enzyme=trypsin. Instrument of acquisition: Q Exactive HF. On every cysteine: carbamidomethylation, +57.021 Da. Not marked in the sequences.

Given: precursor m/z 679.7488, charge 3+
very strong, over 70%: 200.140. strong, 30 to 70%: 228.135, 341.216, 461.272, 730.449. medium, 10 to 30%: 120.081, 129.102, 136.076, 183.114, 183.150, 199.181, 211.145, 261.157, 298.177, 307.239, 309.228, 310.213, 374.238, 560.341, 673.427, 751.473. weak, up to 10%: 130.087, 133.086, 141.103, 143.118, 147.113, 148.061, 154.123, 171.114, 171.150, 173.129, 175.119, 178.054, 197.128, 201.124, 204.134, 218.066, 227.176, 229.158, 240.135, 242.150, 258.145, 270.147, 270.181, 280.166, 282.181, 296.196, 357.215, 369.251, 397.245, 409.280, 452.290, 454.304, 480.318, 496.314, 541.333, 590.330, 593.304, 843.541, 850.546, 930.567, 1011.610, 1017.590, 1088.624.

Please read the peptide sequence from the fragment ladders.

Precursor: m/z 679.7488; charge: 3+; neutral mass: 2036.225 Da.

Stepping through the y ions from the C-terminus, beginning from water plus a proton (19.018):
y1 147.113: +128.095 = K
y2 204.134: +57.021 = G
y3 261.157: +57.023 = G
y4 374.238: +113.081 = L/I
y5 461.272: +87.034 = S
y6 560.341: +99.069 = V
y7 673.427: +113.086 = L/I
y8 730.449: +57.022 = G
y9 843.541: +113.092 = L/I
y10 930.567: +87.026 = S
y11 1017.590: +87.023 = S
y12 1088.624: +71.034 = A
MH+ exceeds the last y ion by 948.61, corresponding to unidentified residues

Stepping through the b ions from the N-terminus, beginning from a proton (1.007):
b2 228.135: +227.128 = a gap consistent with A + R, or L/I + N, or Q + V
b3 341.216: +113.081 = L/I
b4 454.304: +113.088 = L/I
b5 541.333: +87.029 = S
b7 751.473: +210.140 = a gap consistent with L/I + P
b8 850.546: +99.073 = V

Between the cleavages of b 850.546 and y 1088.624, by the precursor mass: 99.07 = V

What the steps support is <gap 227.128>LLS<gap 210.140>VVASSLGLVSLGGK; they leave the rest open. L is written for L/I.

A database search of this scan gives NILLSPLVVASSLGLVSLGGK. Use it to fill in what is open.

Gap 227.128 -> NI (227.127)
Gap 210.140 -> PL (210.137)
The peptide's calculated mass is 2036.225 Da.

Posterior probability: 99%
Fragment ions: 147.113 [y1], 204.134 [y2], 261.157 [y3], 374.238 [y4], 461.272 [y5], 560.341 [y6], 673.427 [y7], 730.449 [y8], 843.541 [y9], 930.567 [y10], 1017.590 [y11], 1088.624 [y12], 228.135 [b2], 341.216 [b3], 454.304 [b4], 541.333 [b5], 751.473 [b7], 850.546 [b8], 129.102 [y1-H2O], 130.087 [y1-NH3], 357.215 [y4-NH3], 200.140 [a2], 143.118 [internal-VA-CO], 171.114 [internal-VA], 173.129 [internal-LS-CO], 183.114 [internal-LS-H2O], 183.150 [internal-PL-CO], 199.181 [internal-IL-CO], 201.124 [internal-LS], 211.145 [internal-PL], 227.176 [internal-IL], 240.135 [internal-VAS-H2O], 258.145 [internal-VAS], 270.181 [internal-VVA], 280.166 [internal-LSP-H2O], 298.177 [internal-LSP], 310.213 [internal-PLV], 397.245 [internal-SPLV], 409.280 [internal-PLVV], 480.318 [internal-PLVVA]